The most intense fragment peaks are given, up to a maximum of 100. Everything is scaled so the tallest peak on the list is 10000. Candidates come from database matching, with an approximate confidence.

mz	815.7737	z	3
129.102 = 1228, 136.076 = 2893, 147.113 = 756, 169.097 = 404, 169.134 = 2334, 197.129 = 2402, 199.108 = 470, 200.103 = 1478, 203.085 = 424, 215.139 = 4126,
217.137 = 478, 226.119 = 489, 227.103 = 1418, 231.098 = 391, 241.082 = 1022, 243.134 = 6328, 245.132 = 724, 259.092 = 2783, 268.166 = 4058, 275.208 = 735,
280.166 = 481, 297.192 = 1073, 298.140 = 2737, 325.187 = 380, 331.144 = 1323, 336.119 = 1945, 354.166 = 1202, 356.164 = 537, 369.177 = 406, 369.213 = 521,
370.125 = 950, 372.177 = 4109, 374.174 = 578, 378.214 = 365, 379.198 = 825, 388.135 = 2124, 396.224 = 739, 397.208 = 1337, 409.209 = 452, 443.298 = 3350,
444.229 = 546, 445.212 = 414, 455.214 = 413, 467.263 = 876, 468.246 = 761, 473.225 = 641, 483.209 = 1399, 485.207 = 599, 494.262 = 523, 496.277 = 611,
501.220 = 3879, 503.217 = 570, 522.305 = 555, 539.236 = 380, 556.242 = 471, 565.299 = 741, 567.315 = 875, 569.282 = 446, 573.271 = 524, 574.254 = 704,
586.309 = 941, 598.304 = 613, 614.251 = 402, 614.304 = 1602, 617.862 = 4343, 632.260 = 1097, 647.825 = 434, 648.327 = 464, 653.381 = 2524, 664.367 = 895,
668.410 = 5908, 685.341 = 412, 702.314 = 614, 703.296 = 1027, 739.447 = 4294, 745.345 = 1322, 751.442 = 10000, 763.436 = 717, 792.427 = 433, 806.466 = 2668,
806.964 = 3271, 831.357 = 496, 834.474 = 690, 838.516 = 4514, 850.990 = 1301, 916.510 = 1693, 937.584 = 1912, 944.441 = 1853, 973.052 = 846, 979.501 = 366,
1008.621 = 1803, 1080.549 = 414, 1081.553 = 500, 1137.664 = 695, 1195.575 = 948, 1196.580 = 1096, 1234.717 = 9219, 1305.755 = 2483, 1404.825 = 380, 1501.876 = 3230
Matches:
* IEEELMAQPVAPEAVVAPQPAKK (confidence 0.99)
Mods: none | Formula: C109H181N27O34S | Precursor error: +0.3 ppm | Matched intensity: 84% | Cleavages seen: 18 of 22 | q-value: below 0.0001 | Species: Sulfurospirillum multivorans | Precursor neutral mass: 2444.299 Da | Order not fixed by the main ion series: I1-E2, A7-Q8, P18-Q19, P20-A21
Fragment assignments: 129.102 -> y1-H2O; 147.113 -> y1; 169.097 -> internal AP; 169.134 -> internal PV-CO; 197.129 -> internal PV; 199.108 -> internal PE-CO; 200.103 -> internal AQ; 203.085 -> internal MA; 215.139 -> a2; 217.137 -> internal LM-CO; 226.119 -> internal QP; 227.103 -> internal PE; 231.098 -> internal EE-CO; 241.082 -> internal EE-H2O; 243.134 -> b2; 245.132 -> internal LM; 259.092 -> internal EE; 268.166 -> internal PVA; 275.208 -> y2; 297.192 -> internal PAK; 298.140 -> internal APE; 325.187 -> internal QPV; 331.144 -> internal MAQ; 354.166 -> b3-H2O; 356.164 -> internal ELM-H2O; 369.177 -> internal APEA; 370.125 -> internal EEE-H2O; 372.177 -> b3; 374.174 -> internal ELM; 388.135 -> internal EEE; 396.224 -> internal AQPV; 397.208 -> internal VAPE; 443.298 -> y4; 444.229 -> internal LMAQ; 445.212 -> internal ELMA; 473.225 -> a4; 483.209 -> b4-H2O; 494.262 -> internal PVAPE; 496.277 -> internal PEAVV; 501.220 -> b4; 503.217 -> internal EELM; 522.305 -> internal PQPAK; 565.299 -> internal PVAPEA; 567.315 -> internal PEAVVA; 586.309 -> a5; 614.304 -> b5; 617.862 -> y12++; 653.381 -> y13++; 668.410 -> y6; 739.447 -> y7; 745.345 -> b6; 751.442 -> y15++; 806.466 -> y16-H2O++; 806.964 -> y16-NH3++; 838.516 -> y8; 850.990 -> y17++; 916.510 -> y18++; 937.584 -> y9; 944.441 -> b8; 973.052 -> y19++; 1008.621 -> y10; 1137.664 -> y11; 1234.717 -> y12; 1305.755 -> y13; 1404.825 -> y14; 1501.876 -> y15

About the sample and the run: The study covers Sulfurospirillum multivorans and Sulfurospirillum cavolei NBRC 109482. The sample: material: cells; extract: crude extract, short SDS gel cleanup. Peptides were produced with trypsin as the protease. Instrument = Orbitrap Fusion; fragmentation = HCD.